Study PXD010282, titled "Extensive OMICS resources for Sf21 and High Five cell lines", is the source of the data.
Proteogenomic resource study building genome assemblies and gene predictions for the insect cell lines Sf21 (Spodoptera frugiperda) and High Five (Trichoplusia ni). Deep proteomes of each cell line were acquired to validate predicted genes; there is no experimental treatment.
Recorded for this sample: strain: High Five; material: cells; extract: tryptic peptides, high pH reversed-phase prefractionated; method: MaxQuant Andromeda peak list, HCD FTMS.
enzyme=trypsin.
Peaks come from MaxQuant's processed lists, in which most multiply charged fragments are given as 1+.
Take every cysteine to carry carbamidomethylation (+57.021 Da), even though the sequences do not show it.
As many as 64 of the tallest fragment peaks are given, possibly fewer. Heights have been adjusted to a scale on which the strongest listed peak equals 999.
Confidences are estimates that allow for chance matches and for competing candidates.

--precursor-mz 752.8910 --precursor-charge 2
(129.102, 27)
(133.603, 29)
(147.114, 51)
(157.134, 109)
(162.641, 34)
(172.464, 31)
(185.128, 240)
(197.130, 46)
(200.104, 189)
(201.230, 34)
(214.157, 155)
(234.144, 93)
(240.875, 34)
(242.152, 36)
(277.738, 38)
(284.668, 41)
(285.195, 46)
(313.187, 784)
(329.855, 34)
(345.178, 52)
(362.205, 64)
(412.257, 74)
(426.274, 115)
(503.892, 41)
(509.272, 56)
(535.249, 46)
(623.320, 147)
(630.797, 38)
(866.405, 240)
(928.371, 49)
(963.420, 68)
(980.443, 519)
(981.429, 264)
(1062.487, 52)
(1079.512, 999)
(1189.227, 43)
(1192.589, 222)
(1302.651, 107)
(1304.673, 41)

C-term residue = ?
It is lysine (K).

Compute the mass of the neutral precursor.
1503.767 Da, obtained as 2 × (m/z − 1.00728).

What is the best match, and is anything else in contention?
1. LAQIVNNENFQSK (high, 99%)

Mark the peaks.
y1-H2O (129.102), y1 (147.114), a2 (157.134), b2 (185.128), internal AQ (200.104), internal QI-CO (214.157), y2 (234.144), internal QI (242.152), a3 (285.195), b3 (313.187), y3-NH3 (345.178), y3 (362.205), internal AQIV (412.257), b4 (426.274), y4 (509.272), y5 (623.320), y7 (866.405), y8-NH3 (963.420), y8 (980.443), y9-NH3 (1062.487), y9 (1079.512), y10 (1192.589), y11-H2O (1302.651)

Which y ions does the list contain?
y1, y2, y3, y4, y5, y7, y8, y9 and y10.